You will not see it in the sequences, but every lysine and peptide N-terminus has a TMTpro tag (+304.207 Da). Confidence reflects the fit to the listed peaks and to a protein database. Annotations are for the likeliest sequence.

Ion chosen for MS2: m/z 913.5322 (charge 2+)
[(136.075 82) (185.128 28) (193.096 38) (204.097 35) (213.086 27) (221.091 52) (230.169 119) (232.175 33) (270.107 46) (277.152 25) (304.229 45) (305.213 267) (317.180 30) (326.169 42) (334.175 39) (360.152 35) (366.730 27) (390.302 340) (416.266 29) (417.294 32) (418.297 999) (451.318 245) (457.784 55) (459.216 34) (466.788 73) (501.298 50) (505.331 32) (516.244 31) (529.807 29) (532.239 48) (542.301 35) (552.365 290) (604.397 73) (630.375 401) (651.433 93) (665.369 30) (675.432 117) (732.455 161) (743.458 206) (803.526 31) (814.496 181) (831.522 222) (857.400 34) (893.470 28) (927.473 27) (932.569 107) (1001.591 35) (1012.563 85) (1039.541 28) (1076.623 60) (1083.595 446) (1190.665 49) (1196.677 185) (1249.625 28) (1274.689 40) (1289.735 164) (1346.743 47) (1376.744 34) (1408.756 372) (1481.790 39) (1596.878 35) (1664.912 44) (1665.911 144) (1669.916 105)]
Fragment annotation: 451.32 [y1] | 552.37 [y2] | 651.43 [y3] | 814.50 [y4] | 1083.60 [y7] | 542.30 [y7^2] | 1196.68 [y8] | 1408.76 [y10] | 418.30 [b1] | 630.38 [b3] | 743.46 [b4] | 1012.56 [b7] | 1274.69 [b9] | 390.30 [a1] | 213.09 [internal PD] | 270.11 [internal PGN[Deamidated]] | 326.17 [internal PDL] | 532.24 [internal PGN[Deamidated]YV] | 136.08 [imm Y] | 305.21 [intact tag]
First choice: LPDLPGN[Deamidated]YVTK (confidence 0.95)
Mods: deamidation on N7; Monoisotopic mass: 1825.0482 Da; Precursor mass error: +0.9 ppm; Backbone bonds with an ion: 7 of 10; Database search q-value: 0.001; Organism: Mus musculus; Residues the ladder does not order: P2-D3, P5-N7

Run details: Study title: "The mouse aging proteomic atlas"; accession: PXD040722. The sample comes from Mus musculus. Sample conditions: strain: C57BL/6J; genotype: wild type; mixed in run: ages 6, 15, 24 and 30 months. enzyme=trypsin. Which instrument? Orbitrap Fusion Lumos.